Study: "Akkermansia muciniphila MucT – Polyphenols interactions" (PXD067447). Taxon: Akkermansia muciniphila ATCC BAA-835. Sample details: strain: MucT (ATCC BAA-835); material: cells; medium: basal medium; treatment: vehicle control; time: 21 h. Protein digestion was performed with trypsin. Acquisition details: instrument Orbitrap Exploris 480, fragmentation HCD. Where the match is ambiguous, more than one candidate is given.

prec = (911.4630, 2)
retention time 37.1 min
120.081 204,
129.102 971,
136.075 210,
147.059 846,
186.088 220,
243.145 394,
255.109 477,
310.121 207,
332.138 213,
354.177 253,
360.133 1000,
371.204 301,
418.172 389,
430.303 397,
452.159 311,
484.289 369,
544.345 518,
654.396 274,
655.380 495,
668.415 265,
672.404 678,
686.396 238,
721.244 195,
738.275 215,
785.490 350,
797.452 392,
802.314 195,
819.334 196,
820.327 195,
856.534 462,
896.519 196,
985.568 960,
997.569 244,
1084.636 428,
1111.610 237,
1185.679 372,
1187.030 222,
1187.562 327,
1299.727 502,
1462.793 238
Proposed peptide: ANC[+71.0371]YNTVEAIQNKIGL, 0.90
Modified residues: propionamide on C3; Theoretical neutral mass: 1820.9091 Da; Precursor mass error: +1.3 ppm; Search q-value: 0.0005; Protein's organism: Akkermansia muciniphila; Neutral mass: 1820.911 Da
Peak annotations:
| m/z | ion |
|---|---|
| 430.30 | y4 |
| 544.35 | y5 |
| 672.40 | y6 |
| 785.49 | y7 |
| 985.57 | y9 |
| 1084.64 | y10 |
| 1185.68 | y11 |
| 1299.73 | y12 |
| 1462.79 | y13 |
| 186.09 | b2 |
| 360.13 | b3 |
| 655.38 | y6-NH3 |
| 820.33 | b7-NH3 |
| 332.14 | a3 |
| 243.15 | int(NK) |
| 371.20 | int(QNK) |
| 452.16 | int(NC[+71.0371]Y) |
| 484.29 | int(IQNK) |
| 136.08 | imm(Y) |